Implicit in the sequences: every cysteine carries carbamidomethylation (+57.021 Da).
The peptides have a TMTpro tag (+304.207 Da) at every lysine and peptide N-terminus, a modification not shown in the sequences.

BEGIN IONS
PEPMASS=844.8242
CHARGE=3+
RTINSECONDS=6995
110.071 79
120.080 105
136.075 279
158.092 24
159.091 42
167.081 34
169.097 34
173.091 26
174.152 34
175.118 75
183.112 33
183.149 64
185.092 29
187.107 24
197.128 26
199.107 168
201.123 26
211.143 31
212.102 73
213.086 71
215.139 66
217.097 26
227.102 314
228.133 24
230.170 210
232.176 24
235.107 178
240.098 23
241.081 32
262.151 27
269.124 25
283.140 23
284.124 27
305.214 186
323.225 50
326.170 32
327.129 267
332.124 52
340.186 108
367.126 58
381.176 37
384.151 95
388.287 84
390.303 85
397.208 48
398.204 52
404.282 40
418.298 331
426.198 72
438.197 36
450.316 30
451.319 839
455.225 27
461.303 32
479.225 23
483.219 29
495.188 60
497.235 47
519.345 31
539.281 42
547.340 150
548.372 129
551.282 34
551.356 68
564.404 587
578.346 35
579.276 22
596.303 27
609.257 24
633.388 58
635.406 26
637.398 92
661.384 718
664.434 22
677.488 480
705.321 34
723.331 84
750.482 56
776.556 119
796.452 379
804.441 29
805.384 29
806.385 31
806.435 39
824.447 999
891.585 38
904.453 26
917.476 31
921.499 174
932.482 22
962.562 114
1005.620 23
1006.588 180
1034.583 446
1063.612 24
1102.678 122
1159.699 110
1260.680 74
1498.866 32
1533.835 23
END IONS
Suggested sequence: LENYPIPELGPNDVLLK [0.99]
Molecular formula: C105[13C]14H192N22[15N]4O33 | Calculated monoisotopic mass: 2531.4496 Da | Mass error: +0.5 ppm | Explained intensity: 72% | Backbone bonds with an ion: 15 of 16 | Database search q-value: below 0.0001 | Species: Mus musculus | Observed mass: 2531.451 Da
Fragment annotation:
- 451.319: y1
- 564.404: y2
- 677.488: y3
- 776.556: y4
- 891.585: y5
- 1005.620: y6
- 1102.678: y7
- 1159.699: y8
- 1498.866: y11
- 418.298: b1
- 547.340: b2
- 661.384: b3
- 824.447: b4
- 921.499: b5
- 1034.583: b6
- 1260.680: b8
- 806.435: b4-H2O
- 390.303: a1
- 519.345: a2
- 633.388: a3
- 796.452: a4
- 1006.588: a6
- 183.149: int PI-CO
- 199.107: int PE-CO
- 211.143: int PI
- 212.102: int PN
- 227.102: int PE
- 269.124: int GPN
- 327.129: int PND
- 340.186: int IPE
- 384.151: int GPND
- 397.208: int PELG
- 426.198: int PNDV
- 539.281: int PNDVL
- 136.075: imm Y
- 305.214: intact tag

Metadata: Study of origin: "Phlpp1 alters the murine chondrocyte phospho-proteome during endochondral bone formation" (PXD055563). The material is from Mus musculus. Sample details: material: chondrocytes; extract: total protein (unenriched); fraction: 06. Proteins were cut into peptides with trypsin. Instrument = Orbitrap Fusion Lumos.